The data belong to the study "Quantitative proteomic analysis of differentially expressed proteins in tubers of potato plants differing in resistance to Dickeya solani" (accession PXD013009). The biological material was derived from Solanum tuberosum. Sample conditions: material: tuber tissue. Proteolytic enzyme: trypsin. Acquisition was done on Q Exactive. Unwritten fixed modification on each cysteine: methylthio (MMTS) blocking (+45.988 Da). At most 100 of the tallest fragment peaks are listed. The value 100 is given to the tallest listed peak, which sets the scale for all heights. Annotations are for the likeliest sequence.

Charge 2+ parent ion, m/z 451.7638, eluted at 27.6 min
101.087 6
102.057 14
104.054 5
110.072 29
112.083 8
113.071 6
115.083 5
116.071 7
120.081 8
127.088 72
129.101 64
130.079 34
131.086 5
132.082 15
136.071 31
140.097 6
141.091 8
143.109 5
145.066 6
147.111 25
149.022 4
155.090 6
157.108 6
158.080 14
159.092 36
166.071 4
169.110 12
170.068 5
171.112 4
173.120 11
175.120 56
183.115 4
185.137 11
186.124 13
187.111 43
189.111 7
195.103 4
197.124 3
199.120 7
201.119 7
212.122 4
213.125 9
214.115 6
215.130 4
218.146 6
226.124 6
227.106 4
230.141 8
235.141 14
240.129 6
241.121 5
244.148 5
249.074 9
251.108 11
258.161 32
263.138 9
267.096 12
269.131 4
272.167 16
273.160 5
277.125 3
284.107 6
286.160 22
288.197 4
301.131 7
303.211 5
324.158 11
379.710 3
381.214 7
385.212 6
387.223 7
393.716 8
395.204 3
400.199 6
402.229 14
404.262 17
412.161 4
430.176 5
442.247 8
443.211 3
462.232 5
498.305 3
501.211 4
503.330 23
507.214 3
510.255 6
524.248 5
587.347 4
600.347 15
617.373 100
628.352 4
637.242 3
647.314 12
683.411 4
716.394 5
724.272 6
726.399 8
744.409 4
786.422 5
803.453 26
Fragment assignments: 157.11 y1-H2O; 159.09 immonium W; 175.12 y1; 258.16 a2; 303.21 y2; 393.72 y6-NH3²⁺; 400.20 b3; 402.23 y6²⁺; 404.26 y3; 503.33 y4; 600.35 y5-NH3; 617.37 y5; 786.42 y6-NH3; 803.45 y6
Suggested sequence: VWNVTKR
Estimated probability: 99%
Mods: none
Molecular formula: C41H67N13O10
Intensity explained: 30%
Bond coverage: 6 of 6
Neutral mass: 901.513 Da
Order not fixed by the main ion series: none